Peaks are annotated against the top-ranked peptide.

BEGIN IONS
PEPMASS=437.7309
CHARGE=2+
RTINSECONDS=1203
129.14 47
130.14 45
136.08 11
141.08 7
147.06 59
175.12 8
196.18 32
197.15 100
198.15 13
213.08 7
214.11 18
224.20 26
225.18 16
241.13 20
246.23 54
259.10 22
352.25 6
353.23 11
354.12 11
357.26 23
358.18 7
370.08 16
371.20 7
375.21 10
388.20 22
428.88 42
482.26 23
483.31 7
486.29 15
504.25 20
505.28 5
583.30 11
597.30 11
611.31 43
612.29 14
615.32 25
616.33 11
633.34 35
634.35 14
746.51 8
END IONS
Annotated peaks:
147.06: y1 +K
246.23: y2 +V
375.21: y3 +E
504.25: y4 +E
633.34: y5 +E
746.51: y6 +L
129.14: y1-H2O
357.26: y3-H2O
486.29: y4-H2O
615.32: y5-H2O
224.20: b2-H2O
353.23: b3-H2O
354.12: b3-NH3
482.26: b4-H2O
611.31: b5-H2O
214.11: a2
428.88: p-H2O^2+
505.28: y4 iso1
616.33: y5-H2O iso1
634.35: y5 iso1
Best candidate: QLEEEVK
Estimated probability: 99%
Formula: C37H63N9O15
Monoisotopic mass: 873.4444 Da
Bond coverage: 6 of 6
Measured neutral mass: 873.447 Da
Residues the ladder does not order: none

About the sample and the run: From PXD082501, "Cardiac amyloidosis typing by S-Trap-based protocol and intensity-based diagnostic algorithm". The sample under study is from Homo sapiens. Recorded for this sample: material: endomyocardial biopsy, amyloid-rich microdissected area; clinical group: cardiac amyloidosis; extract: S-Trap tryptic digest. Protease: trypsin. Note that the data were acquired on Orbitrap Fusion with HCD fragmentation. Fragment masses are of low resolution, good to about 0.5 m/z.